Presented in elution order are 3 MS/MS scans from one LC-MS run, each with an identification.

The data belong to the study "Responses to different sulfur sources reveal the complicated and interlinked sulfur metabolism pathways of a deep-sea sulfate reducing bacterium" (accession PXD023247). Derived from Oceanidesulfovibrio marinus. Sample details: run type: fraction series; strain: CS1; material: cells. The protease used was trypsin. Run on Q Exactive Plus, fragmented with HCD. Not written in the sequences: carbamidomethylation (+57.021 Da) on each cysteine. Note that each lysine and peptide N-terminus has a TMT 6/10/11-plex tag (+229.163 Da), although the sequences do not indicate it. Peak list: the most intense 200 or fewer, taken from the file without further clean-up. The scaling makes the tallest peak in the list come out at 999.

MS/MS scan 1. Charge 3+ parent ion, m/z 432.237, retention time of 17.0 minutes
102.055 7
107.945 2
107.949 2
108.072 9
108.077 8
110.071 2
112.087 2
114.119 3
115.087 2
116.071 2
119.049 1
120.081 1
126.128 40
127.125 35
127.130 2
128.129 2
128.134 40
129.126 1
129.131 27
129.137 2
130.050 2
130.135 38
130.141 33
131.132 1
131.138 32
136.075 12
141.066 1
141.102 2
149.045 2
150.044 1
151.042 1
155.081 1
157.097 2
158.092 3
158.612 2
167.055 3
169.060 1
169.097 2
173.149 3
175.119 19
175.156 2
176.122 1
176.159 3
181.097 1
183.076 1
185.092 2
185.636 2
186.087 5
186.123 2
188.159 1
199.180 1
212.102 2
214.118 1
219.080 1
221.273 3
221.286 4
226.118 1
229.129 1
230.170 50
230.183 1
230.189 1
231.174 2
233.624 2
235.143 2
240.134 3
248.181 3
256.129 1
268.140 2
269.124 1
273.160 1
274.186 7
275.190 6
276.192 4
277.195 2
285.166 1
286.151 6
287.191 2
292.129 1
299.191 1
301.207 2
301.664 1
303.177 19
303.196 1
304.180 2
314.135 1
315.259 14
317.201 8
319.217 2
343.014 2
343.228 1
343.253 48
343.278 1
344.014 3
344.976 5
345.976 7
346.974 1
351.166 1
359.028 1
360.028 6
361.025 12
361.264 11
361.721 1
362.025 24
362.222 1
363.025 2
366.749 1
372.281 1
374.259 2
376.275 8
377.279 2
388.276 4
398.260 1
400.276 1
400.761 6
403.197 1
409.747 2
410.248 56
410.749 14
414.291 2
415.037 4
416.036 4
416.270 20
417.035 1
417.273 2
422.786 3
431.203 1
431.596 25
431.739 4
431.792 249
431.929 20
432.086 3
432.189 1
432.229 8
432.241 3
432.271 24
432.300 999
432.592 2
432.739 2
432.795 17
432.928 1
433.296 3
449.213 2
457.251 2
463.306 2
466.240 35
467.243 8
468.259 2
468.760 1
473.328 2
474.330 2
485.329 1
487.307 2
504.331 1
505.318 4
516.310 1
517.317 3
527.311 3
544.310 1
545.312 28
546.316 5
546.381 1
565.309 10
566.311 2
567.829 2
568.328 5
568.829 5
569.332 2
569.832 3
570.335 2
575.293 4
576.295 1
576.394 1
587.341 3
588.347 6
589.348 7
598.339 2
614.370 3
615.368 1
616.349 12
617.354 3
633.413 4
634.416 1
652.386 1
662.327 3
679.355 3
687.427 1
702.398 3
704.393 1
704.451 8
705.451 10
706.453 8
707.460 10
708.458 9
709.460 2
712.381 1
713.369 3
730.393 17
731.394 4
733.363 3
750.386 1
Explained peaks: 175.12 = y1 +R; 303.18 = y2 +Q; 466.24 = y3 +Y; 233.62 = y3^2+; 565.31 = y4 +V; 679.36 = y5 +N; 750.39 = y6 +A; 317.20 = b1 +S; 416.27 = b2 +V; 545.31 = b3 +E; 616.35 = b4 +A; 730.39 = b5 +N; 158.09 = y1-NH3; 285.17 = y2-H2O; 286.15 = y2-NH3; 449.21 = y3-NH3; 662.33 = y5-NH3; 733.36 = y6-NH3; 398.26 = b2-H2O; 598.34 = b4-H2O; 712.38 = b5-H2O; 713.37 = b5-NH3; 388.28 = a2; 517.32 = a3; 702.40 = a5; 102.06 = immonium E; 112.09 = immonium R-NH3; 136.08 = immonium Y; 230.17 = tag ion; 126.13 = reporter; 127.13 = reporter; 127.13 = reporter; 128.13 = reporter; 128.13 = reporter; 129.13 = reporter; 129.13 = reporter; 129.14 = reporter; 130.14 = reporter; 130.14 = reporter; 131.13 = reporter; 131.14 = reporter; 176.12 = y1 isotope; 231.17 = tag ion isotope; 304.18 = y2 isotope; 417.27 = b2 isotope; 467.24 = y3 isotope; 546.32 = b3 isotope; 566.31 = y4 isotope; 617.35 = b4 isotope; 731.39 = b5 isotope
Assignment: SVEANVYQR 99%
Organism: Oceanidesulfovibrio marinus

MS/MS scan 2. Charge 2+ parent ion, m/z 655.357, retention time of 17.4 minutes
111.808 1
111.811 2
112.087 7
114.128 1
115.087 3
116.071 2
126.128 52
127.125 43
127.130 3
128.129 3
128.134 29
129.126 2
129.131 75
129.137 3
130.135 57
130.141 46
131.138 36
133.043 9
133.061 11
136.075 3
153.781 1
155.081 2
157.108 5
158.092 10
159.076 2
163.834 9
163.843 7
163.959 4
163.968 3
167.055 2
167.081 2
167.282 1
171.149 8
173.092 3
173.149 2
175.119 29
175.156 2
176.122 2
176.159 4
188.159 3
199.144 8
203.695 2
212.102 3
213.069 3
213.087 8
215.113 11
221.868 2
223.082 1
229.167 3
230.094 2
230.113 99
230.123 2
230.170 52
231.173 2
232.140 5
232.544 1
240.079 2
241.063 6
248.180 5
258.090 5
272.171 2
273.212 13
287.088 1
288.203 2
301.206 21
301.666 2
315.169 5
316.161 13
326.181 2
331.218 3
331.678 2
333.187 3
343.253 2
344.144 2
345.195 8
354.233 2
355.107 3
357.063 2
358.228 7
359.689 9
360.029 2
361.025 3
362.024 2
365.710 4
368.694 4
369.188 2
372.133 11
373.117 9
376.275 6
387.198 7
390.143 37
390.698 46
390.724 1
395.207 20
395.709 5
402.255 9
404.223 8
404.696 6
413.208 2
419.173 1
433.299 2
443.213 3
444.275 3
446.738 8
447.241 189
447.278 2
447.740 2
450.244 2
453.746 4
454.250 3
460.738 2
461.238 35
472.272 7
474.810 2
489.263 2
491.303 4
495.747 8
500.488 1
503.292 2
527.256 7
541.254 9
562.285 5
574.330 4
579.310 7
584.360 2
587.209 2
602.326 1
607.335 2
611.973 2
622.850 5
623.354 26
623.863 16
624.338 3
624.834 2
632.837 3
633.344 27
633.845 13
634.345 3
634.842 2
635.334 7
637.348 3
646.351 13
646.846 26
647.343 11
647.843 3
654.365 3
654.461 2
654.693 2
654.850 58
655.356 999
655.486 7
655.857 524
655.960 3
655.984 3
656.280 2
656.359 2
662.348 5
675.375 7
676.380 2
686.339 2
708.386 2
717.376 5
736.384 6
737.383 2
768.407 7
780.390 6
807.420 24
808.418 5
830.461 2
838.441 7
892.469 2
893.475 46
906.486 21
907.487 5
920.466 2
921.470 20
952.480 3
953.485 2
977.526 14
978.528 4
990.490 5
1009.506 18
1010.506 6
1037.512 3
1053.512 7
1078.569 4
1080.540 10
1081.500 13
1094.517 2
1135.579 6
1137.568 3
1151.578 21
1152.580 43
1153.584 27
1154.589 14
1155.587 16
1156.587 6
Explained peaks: 175.12 = y1 +R; 232.14 = y2 +G; 333.19 = y3 +T; 404.22 = y4 +A; 503.29 = y5 +V; 574.33 = y6 +A; 675.38 = y7 +T; 838.44 = y8 +Y; 952.48 = y9 +N; 1009.51 = y10 +G; 301.21 = b1 +A; 358.23 = b2 +G; 472.27 = b3 +N; 635.33 = b4 +Y; 736.38 = b5 +T; 807.42 = b6 +A; 906.49 = b7 +V; 977.53 = b8 +A; 1078.57 = b9 +T; 157.11 = y1-H2O; 158.09 = y1-NH3; 215.11 = y2-NH3; 316.16 = y3-NH3; 387.20 = y4-NH3; 273.21 = a1; 444.28 = a3; 708.39 = a5; 646.35 = precursor-H2O^2+; 646.85 = precursor-NH3^2+; 655.36 = precursor^2+; 212.10 = ATG-H2O internal; 230.11 = ATG internal; 112.09 = immonium R-NH3; 136.08 = immonium Y; 230.17 = tag ion; 126.13 = reporter; 127.13 = reporter; 127.13 = reporter; 128.13 = reporter; 128.13 = reporter; 129.13 = reporter; 129.13 = reporter; 129.14 = reporter; 130.14 = reporter; 130.14 = reporter; 131.14 = reporter; 176.12 = y1 isotope; 231.17 = tag ion isotope; 647.34 = precursor-NH3^2+ isotope; 647.84 = precursor-NH3^2+ 2nd isotope; 655.86 = precursor^2+ isotope; 676.38 = y7 isotope; 737.38 = b5 isotope; 808.42 = b6 isotope; 907.49 = b7 isotope; 953.49 = y9 isotope; 978.53 = b8 isotope; 1010.51 = y10 isotope
Assignment: AGNYTAVATGR 99%

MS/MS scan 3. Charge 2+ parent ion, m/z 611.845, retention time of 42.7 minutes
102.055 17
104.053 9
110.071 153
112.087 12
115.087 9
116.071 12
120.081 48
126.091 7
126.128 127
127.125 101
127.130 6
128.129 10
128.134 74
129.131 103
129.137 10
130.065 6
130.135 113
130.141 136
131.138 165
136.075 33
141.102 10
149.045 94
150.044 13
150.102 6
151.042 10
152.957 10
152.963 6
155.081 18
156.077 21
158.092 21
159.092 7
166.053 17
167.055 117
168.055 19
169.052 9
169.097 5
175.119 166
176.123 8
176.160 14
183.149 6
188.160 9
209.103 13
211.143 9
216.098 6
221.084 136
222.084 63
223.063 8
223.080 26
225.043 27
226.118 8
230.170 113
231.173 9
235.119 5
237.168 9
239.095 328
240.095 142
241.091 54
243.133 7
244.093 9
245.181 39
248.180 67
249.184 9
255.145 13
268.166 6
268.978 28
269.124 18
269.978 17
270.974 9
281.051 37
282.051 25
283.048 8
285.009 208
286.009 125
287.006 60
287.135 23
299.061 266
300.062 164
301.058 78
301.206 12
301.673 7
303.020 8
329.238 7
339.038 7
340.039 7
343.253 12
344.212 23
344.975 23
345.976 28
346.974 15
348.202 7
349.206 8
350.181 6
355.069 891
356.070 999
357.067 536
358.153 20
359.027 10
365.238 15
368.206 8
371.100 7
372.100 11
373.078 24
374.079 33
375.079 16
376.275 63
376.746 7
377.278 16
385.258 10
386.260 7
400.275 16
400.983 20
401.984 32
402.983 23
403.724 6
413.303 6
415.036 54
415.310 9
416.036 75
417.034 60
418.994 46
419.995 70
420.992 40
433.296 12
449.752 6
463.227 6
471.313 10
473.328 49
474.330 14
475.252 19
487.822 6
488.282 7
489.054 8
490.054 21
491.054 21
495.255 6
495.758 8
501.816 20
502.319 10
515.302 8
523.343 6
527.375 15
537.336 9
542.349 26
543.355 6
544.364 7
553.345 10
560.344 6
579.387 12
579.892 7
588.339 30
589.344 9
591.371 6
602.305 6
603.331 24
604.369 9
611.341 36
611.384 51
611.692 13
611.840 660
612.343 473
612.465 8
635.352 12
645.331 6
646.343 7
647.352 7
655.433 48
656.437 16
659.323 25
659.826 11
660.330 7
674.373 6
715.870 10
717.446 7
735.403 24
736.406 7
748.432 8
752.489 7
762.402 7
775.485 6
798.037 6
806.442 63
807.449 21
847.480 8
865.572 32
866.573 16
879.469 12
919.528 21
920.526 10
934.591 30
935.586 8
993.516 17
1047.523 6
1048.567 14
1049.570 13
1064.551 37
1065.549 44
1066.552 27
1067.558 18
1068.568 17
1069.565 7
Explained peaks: 175.12 = y1 +R; 488.28 = y4 +AIE; 635.35 = y5 +F; 748.43 = y6 +L; 879.47 = y7 +M; 344.21 = b1 +N; 475.25 = b2 +M; 588.34 = b3 +L; 735.40 = b4 +F; 806.44 = b5 +A; 919.53 = b6 +I; 1048.57 = b7 +E; 158.09 = y1-NH3; 287.14 = y2-NH3; 560.34 = a3; 603.33 = precursor-NH3^2+; 611.84 = precursor^2+; 102.06 = immonium E; 104.05 = immonium M; 112.09 = immonium R-NH3; 120.08 = immonium F; 230.17 = tag ion; 126.13 = reporter; 127.13 = reporter; 127.13 = reporter; 128.13 = reporter; 128.13 = reporter; 129.13 = reporter; 129.14 = reporter; 130.14 = reporter; 130.14 = reporter; 131.14 = reporter; 176.12 = y1 isotope; 231.17 = tag ion isotope; 589.34 = b3 isotope; 612.34 = precursor^2+ isotope; 736.41 = b4 isotope; 807.45 = b5 isotope; 920.53 = b6 isotope; 1049.57 = b7 isotope
Assignment: NMLFAIER 90%
Organism: Oceanidesulfovibrio marinus